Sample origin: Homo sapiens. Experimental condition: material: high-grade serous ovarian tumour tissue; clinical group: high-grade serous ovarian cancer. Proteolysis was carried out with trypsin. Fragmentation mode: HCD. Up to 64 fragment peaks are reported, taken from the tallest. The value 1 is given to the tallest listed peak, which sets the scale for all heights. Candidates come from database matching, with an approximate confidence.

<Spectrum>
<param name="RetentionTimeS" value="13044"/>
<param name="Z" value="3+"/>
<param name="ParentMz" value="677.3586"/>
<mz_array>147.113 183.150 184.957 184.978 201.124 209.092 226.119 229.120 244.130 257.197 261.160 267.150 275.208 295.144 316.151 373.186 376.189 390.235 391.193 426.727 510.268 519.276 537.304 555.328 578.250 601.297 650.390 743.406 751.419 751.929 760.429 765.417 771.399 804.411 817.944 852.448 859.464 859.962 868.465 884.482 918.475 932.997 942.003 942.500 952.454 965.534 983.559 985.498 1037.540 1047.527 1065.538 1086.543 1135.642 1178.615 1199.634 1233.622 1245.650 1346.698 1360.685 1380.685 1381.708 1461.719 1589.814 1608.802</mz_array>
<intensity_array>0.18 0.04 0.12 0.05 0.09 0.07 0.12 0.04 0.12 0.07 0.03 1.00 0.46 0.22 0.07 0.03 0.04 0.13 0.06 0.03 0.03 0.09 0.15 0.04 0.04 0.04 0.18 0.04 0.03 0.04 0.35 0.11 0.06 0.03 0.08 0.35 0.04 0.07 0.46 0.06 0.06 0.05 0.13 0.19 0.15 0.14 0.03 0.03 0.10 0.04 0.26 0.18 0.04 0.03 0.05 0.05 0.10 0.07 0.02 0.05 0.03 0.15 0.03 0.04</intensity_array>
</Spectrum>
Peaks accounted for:
147.11,y1 +K
275.21,y2 +K
390.24,y3 +D
537.30,y4 +F
650.39,y5 +I
765.42,y6 +D
852.45,y7 +S
426.73,y7²⁺
965.53,y8 +I
1135.64,y10 +GI
760.43,y13²⁺ +LRD
817.94,y14²⁺ +D
868.47,y15²⁺ +T
942.00,y16²⁺ +F
295.14,b2 +FF
952.45,b8
1065.54,b9 +I
1178.62,b10 +I
1380.69,b12 +SD
257.20,y2-H2O
751.42,y13-H2O²⁺
859.46,y15-H2O²⁺
859.96,y15-NH3²⁺
933.00,y16-H2O²⁺
1047.53,b9-H2O
267.15,a2
1037.54,a9
201.12,internal-IS
229.12,internal-DL
244.13,internal-DK
261.16,internal-IF
316.15,internal-ISD
376.19,internal-DIF
942.50,y16²⁺ M+1
Candidates, best first:
#1 FFTDLRDGIISDIFDKK (almost certain)
Chemical formula: C94H144N22O28; Monoisotopic mass: 2029.0520 Da; Precursor error: +0.9 ppm; Bond coverage: 14 of 16; Source protein: Interferon-induced, double-stranded RNA-activated protein kinase (EIF2AK2, P19525); Taxon: Homo sapiens; Observed mass: 2029.054 Da